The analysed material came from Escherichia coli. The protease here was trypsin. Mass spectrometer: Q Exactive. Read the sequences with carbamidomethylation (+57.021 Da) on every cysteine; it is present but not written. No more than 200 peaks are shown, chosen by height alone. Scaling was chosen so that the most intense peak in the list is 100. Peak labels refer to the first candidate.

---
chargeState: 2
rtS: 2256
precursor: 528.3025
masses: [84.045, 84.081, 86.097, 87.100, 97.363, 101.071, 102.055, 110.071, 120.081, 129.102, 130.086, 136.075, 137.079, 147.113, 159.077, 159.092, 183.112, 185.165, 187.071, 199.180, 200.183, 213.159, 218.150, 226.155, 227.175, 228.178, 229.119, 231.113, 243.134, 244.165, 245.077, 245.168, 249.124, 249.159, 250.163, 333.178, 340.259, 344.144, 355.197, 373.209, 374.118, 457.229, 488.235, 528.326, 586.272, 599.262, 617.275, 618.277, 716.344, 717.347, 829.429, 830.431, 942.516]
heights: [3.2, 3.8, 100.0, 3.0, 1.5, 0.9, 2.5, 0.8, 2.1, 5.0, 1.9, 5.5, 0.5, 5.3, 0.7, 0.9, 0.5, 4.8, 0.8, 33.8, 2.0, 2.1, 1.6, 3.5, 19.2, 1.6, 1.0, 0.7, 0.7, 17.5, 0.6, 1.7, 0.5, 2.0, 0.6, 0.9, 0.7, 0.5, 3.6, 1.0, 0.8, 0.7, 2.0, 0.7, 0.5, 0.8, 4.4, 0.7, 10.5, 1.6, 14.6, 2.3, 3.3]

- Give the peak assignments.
  84.045 [Imm-E-H2O], 84.081 [Imm-K-NH3], 86.097 [Imm-L/I], 87.100 [Imm-L/I isotope], 102.055 [Imm-E], 129.102 [y(1)-H2O], 130.086 [y(1)-NH3], 147.113 [y(1)], 185.165 [int IV-CO], 199.180 [a(2)], 200.183 [a(2) isotope], 213.159 [int IV], 226.155 [y(2)-H2O], 227.175 [b(2)], 228.178 [b(2) isotope], 229.119 [int VE], 244.165 [y(2)], 245.077 [int ED], 245.168 [y(2) isotope], 340.259 [b(3)], 344.144 [int VED], 355.197 [y(3)-H2O], 373.209 [y(3)], 374.118 [int EDE], 457.229 [int IVED], 488.235 [y(4)], 599.262 [y(5)-H2O], 617.275 [y(5)], 618.277 [y(5) isotope], 716.344 [y(6)], 717.347 [y(6) isotope], 829.429 [y(7)], 830.431 [y(7) isotope], 942.516 [y(8)]

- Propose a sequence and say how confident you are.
  ILIVEDEPK (firm, 99%)

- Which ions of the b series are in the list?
  b2 and b3.

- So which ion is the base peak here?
  At m/z 86.097: Imm-L/I, corresponding to the immonium ion of leucine or isoleucine.

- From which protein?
  Transcriptional regulatory protein BaeR (baeR, P69228), residues 13 to 21.

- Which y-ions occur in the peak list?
  y1, y2, y3, y4, y5, y6, y7 and y8.